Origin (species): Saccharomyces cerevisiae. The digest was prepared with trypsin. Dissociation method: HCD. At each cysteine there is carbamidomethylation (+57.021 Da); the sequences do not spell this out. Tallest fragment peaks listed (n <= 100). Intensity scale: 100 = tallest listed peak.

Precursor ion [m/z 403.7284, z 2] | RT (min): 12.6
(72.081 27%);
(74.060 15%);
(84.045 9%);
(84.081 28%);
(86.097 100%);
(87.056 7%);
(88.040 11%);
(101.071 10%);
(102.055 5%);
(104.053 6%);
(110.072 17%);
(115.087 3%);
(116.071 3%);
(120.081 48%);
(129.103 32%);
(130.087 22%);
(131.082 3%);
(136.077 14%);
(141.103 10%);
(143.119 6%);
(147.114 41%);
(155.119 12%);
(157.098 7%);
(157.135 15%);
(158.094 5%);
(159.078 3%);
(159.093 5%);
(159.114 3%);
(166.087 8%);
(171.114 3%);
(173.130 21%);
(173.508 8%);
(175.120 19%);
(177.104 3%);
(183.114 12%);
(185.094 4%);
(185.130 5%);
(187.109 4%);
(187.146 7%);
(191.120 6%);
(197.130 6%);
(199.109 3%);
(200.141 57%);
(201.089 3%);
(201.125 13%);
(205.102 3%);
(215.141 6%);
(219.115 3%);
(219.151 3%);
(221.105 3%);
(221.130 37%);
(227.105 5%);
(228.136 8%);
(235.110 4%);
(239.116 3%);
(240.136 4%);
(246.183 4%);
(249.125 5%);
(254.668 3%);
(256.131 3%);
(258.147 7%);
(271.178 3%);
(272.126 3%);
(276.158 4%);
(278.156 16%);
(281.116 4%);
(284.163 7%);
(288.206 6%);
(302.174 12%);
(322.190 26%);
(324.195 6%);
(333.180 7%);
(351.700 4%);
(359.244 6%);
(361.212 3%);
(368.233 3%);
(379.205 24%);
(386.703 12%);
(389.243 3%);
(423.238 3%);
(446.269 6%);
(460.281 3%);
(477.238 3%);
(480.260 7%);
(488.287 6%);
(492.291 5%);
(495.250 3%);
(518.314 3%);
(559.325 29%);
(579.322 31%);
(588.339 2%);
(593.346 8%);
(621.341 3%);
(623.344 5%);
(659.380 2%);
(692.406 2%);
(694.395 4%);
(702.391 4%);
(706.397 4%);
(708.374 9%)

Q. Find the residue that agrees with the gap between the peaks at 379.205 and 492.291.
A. The distance between the peaks is 113.086, which fits the residue mass of leucine or isoleucine (L/I), 113.084.

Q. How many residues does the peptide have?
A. Length: 7 residues.

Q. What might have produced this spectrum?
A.
* NISITMK (0.99)

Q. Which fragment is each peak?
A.
  74.060 imm. T
  84.081 imm. K-NH3
  86.097 imm. L/I
  87.056 a1
  104.053 imm. M
  129.103 y1-H2O
  130.087 y1-NH3
  147.114 y1
  200.141 a2
  228.136 b2
  278.156 y2
  284.163 internal-SIT-H2O
  302.174 internal-SIT
  379.205 y3
  492.291 y4
  579.322 y5
  692.406 y6

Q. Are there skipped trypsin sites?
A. Missed cleavages: none.

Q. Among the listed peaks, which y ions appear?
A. y1, y2, y3, y4, y5 and y6.

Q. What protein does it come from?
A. Fimbrin (SAC6, P32599), residues 520 to 526.